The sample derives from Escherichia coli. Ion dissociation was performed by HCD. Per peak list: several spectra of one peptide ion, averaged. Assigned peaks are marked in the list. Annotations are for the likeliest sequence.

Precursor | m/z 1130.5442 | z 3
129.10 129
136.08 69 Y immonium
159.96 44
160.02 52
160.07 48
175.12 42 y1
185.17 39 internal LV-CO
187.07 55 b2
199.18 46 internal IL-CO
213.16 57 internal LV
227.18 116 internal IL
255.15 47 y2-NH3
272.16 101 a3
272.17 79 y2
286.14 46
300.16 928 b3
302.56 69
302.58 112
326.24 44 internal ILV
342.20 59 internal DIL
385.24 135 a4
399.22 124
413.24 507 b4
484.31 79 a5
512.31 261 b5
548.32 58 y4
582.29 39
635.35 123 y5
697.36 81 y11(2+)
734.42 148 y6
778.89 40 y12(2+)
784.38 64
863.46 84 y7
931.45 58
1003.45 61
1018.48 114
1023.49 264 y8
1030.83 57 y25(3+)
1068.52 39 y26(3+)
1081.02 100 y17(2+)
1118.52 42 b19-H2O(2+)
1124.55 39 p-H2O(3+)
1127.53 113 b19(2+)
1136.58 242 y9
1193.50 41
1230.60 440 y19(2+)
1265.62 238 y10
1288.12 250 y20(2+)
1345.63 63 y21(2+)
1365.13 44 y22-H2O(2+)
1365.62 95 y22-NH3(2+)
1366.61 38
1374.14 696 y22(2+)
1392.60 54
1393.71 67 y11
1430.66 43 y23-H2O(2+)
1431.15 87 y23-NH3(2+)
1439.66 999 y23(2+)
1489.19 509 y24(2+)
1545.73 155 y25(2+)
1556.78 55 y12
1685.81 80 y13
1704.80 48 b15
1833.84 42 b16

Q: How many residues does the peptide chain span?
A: Residue count: 28.

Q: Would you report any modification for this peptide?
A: Yes. Mods: carbamidomethylation on C21.

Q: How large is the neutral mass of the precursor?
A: The calculation (m/z − 1.00728) × 3 returns 3388.611 Da.

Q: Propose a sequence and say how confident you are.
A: ADILVMGDDWLGRFDEYKELC[Carbamidomethyl]EVSYLPR
Reliability: firm
Not ruled out: none